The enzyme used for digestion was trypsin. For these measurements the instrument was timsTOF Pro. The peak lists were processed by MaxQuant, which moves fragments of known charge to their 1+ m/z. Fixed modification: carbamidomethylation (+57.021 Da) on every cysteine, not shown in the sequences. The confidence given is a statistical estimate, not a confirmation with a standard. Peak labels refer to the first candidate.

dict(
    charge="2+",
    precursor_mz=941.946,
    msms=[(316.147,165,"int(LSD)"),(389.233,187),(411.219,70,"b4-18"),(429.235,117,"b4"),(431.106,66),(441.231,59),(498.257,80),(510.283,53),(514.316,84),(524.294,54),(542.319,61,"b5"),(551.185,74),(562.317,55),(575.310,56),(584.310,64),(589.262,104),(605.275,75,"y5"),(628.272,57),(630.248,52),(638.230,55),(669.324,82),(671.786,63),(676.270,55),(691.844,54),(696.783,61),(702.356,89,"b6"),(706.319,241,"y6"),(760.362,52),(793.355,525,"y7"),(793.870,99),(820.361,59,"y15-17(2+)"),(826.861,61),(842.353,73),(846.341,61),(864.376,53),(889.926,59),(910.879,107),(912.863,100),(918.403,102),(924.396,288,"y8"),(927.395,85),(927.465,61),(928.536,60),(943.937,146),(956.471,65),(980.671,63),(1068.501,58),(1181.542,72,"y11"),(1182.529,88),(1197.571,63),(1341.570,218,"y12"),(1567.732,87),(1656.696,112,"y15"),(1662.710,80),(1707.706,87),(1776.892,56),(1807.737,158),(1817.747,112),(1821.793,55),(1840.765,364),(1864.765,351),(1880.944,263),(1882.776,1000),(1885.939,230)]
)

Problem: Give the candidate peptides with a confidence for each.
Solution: LLSDLCGTVMSTN(+0.98)DVEK - fairly high, 90%

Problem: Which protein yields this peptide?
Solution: Programmed cell death protein 4 (Pdcd4, Q61823), residues 222 to 238.